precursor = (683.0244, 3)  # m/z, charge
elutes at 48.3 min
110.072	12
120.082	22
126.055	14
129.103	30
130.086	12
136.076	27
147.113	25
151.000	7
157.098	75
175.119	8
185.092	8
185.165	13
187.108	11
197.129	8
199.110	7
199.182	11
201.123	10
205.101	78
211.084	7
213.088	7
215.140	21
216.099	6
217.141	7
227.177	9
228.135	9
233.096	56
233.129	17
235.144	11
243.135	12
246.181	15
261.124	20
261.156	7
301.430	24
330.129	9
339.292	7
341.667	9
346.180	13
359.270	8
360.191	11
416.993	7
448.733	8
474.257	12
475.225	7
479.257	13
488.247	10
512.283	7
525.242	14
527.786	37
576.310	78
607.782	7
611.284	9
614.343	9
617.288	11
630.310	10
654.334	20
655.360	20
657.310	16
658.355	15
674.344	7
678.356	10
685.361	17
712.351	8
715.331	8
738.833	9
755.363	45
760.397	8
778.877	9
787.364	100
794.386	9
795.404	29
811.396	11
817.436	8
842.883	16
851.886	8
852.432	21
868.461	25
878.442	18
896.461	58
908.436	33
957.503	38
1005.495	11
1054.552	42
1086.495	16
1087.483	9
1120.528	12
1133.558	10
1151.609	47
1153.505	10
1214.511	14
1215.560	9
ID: ARDGPNALTPPPTTPEWVK
Posterior probability: 99%
Molecular formula: C92H143N25O28; Theoretical neutral mass: 2046.0534 Da; Matched intensity: 31%; Peptide ends: one end was not made by the enzyme; Residues whose order the peaks leave open: A1-N6, P12-T14, P15-W17
Identified fragments:
y_1: 147.113
y_2: 246.181
y_5: 658.355
y_8: 957.503
y_8^2: 479.257
y_9: 1054.552
y_9^2: 527.786
y_10: 1151.609
y_10^2: 576.310
b_6: 611.284
b_7^2: 341.667
b_8: 795.404
b_9: 896.461
b_9^2: 448.733
y_1-H2O: 129.103
y_1-NH3: 130.086
b_9-H2O: 878.442
b_10-H2O^2: 488.247
a_9: 868.461

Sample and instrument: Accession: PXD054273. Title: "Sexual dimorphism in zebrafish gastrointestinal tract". The sample is from Danio rerio. Conditions of this sample: material: gastrointestinal tract. Proteins were digested with trypsin. The instrument was Q Exactive HF, and the fragmentation method was HCD.